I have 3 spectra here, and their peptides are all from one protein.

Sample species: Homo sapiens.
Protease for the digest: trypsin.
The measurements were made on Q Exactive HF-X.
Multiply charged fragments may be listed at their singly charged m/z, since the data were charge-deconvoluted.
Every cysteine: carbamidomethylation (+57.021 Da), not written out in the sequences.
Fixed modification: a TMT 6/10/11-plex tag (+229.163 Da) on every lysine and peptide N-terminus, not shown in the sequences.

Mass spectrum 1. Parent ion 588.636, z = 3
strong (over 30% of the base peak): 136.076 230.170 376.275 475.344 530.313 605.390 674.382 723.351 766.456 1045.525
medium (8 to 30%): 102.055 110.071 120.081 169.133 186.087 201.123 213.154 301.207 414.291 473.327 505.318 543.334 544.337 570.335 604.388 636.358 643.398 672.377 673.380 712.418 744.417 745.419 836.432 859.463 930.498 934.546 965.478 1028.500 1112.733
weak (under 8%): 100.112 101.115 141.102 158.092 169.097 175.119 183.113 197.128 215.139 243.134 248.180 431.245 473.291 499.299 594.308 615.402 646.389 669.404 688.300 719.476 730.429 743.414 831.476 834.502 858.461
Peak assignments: 376.275 is y1, 230.170 is tag ion, 136.076 is Imm-Y, 723.351 is b4, 102.055 is Imm-E, 505.318 is y2, 636.358 is y3, 965.478 is b6, 836.432 is b5, 594.308 is b3, 431.245 is b2
Candidate sequences:
1) NSYEIEYMEK, 99%

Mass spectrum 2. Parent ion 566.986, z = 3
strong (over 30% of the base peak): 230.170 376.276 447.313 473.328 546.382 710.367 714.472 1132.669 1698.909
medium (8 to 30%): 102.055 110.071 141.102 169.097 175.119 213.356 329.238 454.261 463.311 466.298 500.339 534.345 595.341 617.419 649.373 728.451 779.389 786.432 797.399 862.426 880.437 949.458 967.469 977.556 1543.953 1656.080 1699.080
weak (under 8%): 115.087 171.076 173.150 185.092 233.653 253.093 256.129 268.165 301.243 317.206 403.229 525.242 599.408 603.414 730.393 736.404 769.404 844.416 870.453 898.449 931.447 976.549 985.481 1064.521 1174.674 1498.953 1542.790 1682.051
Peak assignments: 710.367 is b4, 447.313 is y2, 230.170 is tag ion, 546.382 is y3, 376.276 is y1, 714.472 is y5, 617.419 is y4, 967.469 is b7-H2O, 797.399 is b5, 169.097 is PA internal, 110.071 is Imm-H, 779.389 is b5-H2O, 466.298 is b2, 880.437 is b6-H2O, 595.341 is b3, 141.102 is PA-CO internal, 329.238 is b1, 102.055 is Imm-E, 599.408 is y4-H2O, 985.481 is b7, 898.449 is b6, 268.165 is PAV internal, 256.129 is SPA internal, 870.453 is a6, 185.092 is SP internal, 769.404 is a5, 1064.521 is b8-H2O, 233.653 is b2++, 301.243 is a1
Candidate sequences:
1) VHEDSTSPAVAK, 99%

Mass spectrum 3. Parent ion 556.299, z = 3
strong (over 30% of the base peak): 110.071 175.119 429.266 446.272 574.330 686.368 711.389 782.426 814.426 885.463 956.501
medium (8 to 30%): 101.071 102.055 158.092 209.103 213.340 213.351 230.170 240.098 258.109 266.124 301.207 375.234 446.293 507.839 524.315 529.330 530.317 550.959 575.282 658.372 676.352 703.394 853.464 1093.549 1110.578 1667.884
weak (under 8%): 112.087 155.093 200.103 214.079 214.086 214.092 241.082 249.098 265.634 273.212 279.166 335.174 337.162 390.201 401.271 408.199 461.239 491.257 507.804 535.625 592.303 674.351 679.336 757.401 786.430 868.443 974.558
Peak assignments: 110.071 is Imm-H, 686.368 is b4, 711.389 is y6, 574.330 is y5, 429.266 is b2, 175.119 is y1, 885.463 is b6, 446.272 is y4, 814.426 is b5, 782.426 is y7, 956.501 is b7, 853.464 is y8, 101.071 is Imm-Q, 301.207 is b1, 230.170 is tag ion, 102.055 is Imm-E, 266.124 is HQ internal, 240.098 is QE-H2O internal, 158.092 is y1-NH3, 1093.549 is b8, 209.103 is AH internal, 658.372 is a4, 375.234 is y3, 258.109 is QE internal, 529.330 is a3, 200.103 is QA internal, 401.271 is a2, 112.087 is Imm-R-NH3, 337.162 is AHQ internal, 786.430 is a5, 868.443 is b6-NH3, 273.212 is a1, 408.199 is QAAH internal
Candidate sequences:
1) AQQEQAAHQASLR, 99%

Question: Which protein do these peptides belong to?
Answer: Transforming acidic coiled-coil-containing protein 2 (TACC2, O95359).